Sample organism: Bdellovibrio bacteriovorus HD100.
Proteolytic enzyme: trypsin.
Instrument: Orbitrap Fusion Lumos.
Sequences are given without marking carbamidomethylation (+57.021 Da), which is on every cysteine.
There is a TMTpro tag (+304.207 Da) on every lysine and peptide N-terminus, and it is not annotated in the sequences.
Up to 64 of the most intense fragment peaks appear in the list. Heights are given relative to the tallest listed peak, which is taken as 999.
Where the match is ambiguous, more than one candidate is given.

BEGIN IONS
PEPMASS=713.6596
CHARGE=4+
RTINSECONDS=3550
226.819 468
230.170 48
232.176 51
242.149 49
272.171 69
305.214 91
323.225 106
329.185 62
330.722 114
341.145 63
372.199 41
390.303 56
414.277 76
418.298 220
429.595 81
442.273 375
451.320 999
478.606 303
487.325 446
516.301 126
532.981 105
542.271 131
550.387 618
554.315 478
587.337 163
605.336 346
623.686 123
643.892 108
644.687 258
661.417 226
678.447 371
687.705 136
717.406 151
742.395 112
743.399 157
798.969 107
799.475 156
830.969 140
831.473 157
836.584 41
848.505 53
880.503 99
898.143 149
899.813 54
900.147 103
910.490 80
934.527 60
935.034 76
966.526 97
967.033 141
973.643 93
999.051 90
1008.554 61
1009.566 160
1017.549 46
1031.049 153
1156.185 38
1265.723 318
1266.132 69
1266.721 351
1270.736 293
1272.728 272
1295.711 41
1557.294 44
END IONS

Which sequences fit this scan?
- VKHPSEM(+15.99)LNVGDEIQVK	confident

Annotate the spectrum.
- 451.320: y1
- 550.387: y2
- 678.447: y3
- 836.584: b2
- 973.643: b3
- 487.325: b3(2+)
- 643.892: b6(2+)
- 429.595: b6(3+)
- 717.406: b7(2+)
- 478.606: b7(3+)
- 516.301: b8(3+)
- 830.969: b9(2+)
- 554.315: b9(3+)
- 880.503: b10(2+)
- 587.337: b10(3+)
- 966.526: b12(2+)
- 644.687: b12(3+)
- 1031.049: b13(2+)
- 687.705: b13(3+)
- 661.417: y3-NH3
- 242.149: IQ internal
- 305.214: intact tag
- 831.473: b9(2+) iso1
- 967.033: b12(2+) iso1